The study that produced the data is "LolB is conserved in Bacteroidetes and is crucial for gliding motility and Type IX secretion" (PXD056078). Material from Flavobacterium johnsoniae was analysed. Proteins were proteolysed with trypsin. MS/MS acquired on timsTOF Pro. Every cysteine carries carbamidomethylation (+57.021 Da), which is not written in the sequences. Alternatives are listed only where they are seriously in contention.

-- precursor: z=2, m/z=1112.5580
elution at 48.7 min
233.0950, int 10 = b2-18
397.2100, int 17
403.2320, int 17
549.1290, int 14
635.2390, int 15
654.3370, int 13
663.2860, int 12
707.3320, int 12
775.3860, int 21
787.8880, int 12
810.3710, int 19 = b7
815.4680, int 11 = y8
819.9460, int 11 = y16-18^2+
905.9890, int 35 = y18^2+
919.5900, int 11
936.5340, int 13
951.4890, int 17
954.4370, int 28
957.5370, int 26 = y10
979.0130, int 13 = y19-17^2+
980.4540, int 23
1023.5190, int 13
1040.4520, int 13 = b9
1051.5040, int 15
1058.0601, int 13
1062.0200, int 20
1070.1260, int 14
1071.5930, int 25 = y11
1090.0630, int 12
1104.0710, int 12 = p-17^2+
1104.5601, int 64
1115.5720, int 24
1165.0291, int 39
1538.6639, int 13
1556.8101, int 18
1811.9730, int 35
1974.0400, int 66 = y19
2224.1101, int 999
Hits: {"YSYPGIEQ[Deamidated]TLNAANLEAAVAK": 0.80, "YSYPGIEQTLN[Deamidated]AANLEAAVAK": 0.05}
Protein match: RagB/SusD domain protein (Fjoh_0404, A5FMX2)
Position in protein: 453-473
Precursor neutral mass: 2223.101 Da